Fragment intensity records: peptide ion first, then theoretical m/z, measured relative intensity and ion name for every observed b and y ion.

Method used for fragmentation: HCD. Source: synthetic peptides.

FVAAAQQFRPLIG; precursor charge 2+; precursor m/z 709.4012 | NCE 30
189.123(12%) [y2] 247.144(96%) [b2]
318.181(74%) [b3] 389.218(29%) [b4]
399.260(21%) [y4] 460.255(14%) [b5]
479.777(4%) [y8^2+] 510.275(9%) [b9^2+]
555.361(33%) [y5] 588.314(7%) [b6]
615.343(7%) [b11^2+] 702.430(51%) [y6]
716.373(5%) [b7] 830.488(48%) [y7]
958.547(75%) [y8] 1019.542(27%) [b9]
1029.584(69%) [y9] 1100.621(48%) [y10]
1171.658(100%) [y11] 1229.679(6%) [b11]
1270.727(4%) [y12]

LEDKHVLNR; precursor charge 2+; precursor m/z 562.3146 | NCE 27
358.161(14%) [b3] 383.738(43%) [y6^2+]
402.246(29%) [y3] 441.251(100%) [y7^2+]
501.314(43%) [y4] 505.773(29%) [y8^2+]
638.373(100%) [y5] 881.495(29%) [y7]

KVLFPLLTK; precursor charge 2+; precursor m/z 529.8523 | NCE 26
147.113(9%) [y1] 228.171(18%) [b2]
248.160(16%) [y2] 341.255(8%) [b3]
361.245(5%) [y3] 456.799(1%) [b8^2+]
488.323(8%) [b4] 571.381(41%) [y5]
585.376(1%) [b5] 698.460(5%) [b6]
718.450(31%) [y6] 811.544(11%) [b7]
831.534(100%) [y7] 912.592(7%) [b8]
930.602(49%) [y8]

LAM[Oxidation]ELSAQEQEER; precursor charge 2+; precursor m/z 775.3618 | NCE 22
175.119(6%) [y1] 185.128(3%) [b2]
304.162(8%) [y2] 332.164(12%) [b3]
433.204(13%) [y3] 461.206(28%) [b4]
561.263(13%) [y4] 574.291(38%) [b5]
661.323(15%) [b6] 683.301(55%) [y11^2+]
690.305(22%) [y5] 718.820(13%) [y12^2+]
732.360(8%) [b7] 818.364(29%) [y6]
860.418(9%) [b8] 889.401(41%) [y7]
976.433(100%) [y8] 989.461(7%) [b9]
1089.517(25%) [y9] 1117.519(5%) [b10]
1218.560(23%) [y10] 1246.562(4%) [b11]
1365.595(4%) [y11] 1375.605(4%) [b12]

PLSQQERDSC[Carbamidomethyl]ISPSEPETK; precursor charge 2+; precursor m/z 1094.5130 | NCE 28
248.160(20%) [y2] 474.256(100%) [y4]
603.298(7%) [y5] 683.336(4%) [b6]
690.330(2%) [y6] 787.383(48%) [y7]
839.437(4%) [b7] 857.889(8%) [b15^2+]
874.415(33%) [y8] 945.929(2%) [y16^2+]
954.464(20%) [b8] 970.936(19%) [b17^2+]
987.499(3%) [y9] 989.445(14%) [y17^2+]
1021.460(13%) [b18^2+] 1045.987(2%) [y18^2+]
1147.530(2%) [y10] 1201.527(4%) [b10]
1234.562(11%) [y11] 1314.611(25%) [b11]
1401.643(36%) [b12] 1505.690(2%) [y13]
1585.728(2%) [b14] 1714.770(18%) [b15]

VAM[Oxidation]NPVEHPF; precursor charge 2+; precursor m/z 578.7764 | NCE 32
166.086(4%) [y1] 171.113(26%) [b2]
263.139(58%) [y2] 318.148(23%) [b3]
363.184(8%) [y6^2+] 400.198(20%) [y3]
420.206(3%) [y7^2+] 432.191(7%) [b4]
493.724(9%) [y8^2+] 529.241(21%) [y4]
628.312(11%) [b6] 725.362(100%) [y6]
757.355(1%) [b7] 839.405(48%) [y7]
894.414(4%) [b8] 986.440(14%) [y8]
1057.477(9%) [y9]

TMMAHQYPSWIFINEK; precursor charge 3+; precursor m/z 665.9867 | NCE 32
147.113(14%) [y1] 233.095(19%) [b2]
276.155(13%) [y2] 325.679(2%) [y5^2+]
350.649(4%) [b6^2+] 364.136(3%) [b3]
382.221(2%) [y6^2+] 390.198(52%) [y3]
432.181(3%) [b7^2+] 435.173(1%) [b4]
480.707(3%) [b8^2+] 503.282(40%) [y4]
567.303(6%) [y9^2+] 572.232(11%) [b5]
650.351(100%) [y5] 700.291(31%) [b6]
763.435(48%) [y6] 781.394(4%) [y12^2+]
863.354(44%) [b7] 882.432(4%) [y14^2+]
949.514(17%) [y7] 1036.546(17%) [y8]
1047.439(16%) [b9] 1133.599(14%) [y9]
1233.518(8%) [b10] 1296.662(4%) [y10]
1424.721(1%) [y11]